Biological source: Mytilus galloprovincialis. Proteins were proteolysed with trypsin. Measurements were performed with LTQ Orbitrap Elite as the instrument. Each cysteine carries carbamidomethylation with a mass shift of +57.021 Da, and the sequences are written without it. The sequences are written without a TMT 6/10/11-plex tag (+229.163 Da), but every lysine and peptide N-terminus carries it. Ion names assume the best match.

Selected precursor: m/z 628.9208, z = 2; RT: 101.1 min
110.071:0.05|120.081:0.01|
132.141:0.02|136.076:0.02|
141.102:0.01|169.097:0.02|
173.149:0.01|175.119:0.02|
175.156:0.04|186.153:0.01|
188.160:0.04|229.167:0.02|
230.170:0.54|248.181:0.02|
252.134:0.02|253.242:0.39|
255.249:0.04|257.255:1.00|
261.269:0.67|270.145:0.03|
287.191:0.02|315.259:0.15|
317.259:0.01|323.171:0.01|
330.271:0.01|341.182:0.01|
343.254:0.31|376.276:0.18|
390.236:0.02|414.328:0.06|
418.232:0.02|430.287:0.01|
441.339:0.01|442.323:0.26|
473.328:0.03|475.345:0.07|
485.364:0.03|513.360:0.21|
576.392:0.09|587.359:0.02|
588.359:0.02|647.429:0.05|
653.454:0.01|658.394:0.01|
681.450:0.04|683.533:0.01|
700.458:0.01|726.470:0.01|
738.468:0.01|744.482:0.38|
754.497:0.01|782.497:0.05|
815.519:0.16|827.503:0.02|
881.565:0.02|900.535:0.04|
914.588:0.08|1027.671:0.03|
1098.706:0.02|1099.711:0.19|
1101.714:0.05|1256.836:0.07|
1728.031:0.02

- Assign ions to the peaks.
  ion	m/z
y1 +K	376.276
y2 +V	475.345
y3 +T	576.392
y4 +A	647.429
y5 +P	744.482
y6 +A	815.519
y7 +V	914.588
b1 +L	343.254
b2 +V	442.323
b3 +A	513.360
b5 +PA	681.450
b6 +T	782.497
b7 +V	881.565
y5-H2O	726.470
a1	315.259
a2	414.328
a3	485.364
a5	653.454
a6	754.497
precursor	1256.836
int(PAT-H2O)	252.134
int(PAT)	270.145
int(APAT)	341.182
tag ion	230.170

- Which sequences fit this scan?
  LVAPATVK
Conf.: 99%

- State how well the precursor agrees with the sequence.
  +0.1 ppm, based on a calculated m/z of 628.9208.

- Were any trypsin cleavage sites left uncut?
  No.